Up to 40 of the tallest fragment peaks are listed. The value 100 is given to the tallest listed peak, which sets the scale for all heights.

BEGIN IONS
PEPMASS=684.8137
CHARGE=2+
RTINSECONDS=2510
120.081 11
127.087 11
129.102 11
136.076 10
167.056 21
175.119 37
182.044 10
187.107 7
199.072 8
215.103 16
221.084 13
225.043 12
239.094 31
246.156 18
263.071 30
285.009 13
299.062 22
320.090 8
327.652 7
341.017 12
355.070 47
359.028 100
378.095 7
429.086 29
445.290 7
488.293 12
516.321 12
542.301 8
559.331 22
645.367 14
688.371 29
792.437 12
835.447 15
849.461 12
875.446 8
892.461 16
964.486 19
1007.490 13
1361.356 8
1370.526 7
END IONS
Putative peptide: VDM(ox)DGFEAAK(carb)AR
Assignment confidence: 90%
Chemical formula: C56H89N17O21S | Calculated monoisotopic mass: 1367.6140 Da | Mass error: -0.8 ppm | Intensity explained: 32% | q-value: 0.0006 | Protein: Alanine--tRNA ligase (PTSG_10699, F2UQ47) | Observed mass: 1367.613 Da | Residues the ladder does not order: V1-D2, A9-K10
Fragment matches: {"120.081": "F immonium", "175.119": "y1", "187.107": "a2", "215.103": "b2", "246.156": "y2", "320.090": "M(ox)DG internal", "378.095": "DM(ox)D internal", "488.293": "y4", "542.301": "y5-NH3", "559.331": "y5", "688.371": "y6", "835.447": "y7", "875.446": "y8-NH3", "892.461": "y8", "1007.490": "y9"}

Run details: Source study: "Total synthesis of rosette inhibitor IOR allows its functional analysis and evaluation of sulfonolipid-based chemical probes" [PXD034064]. Cleavage enzyme: trypsin.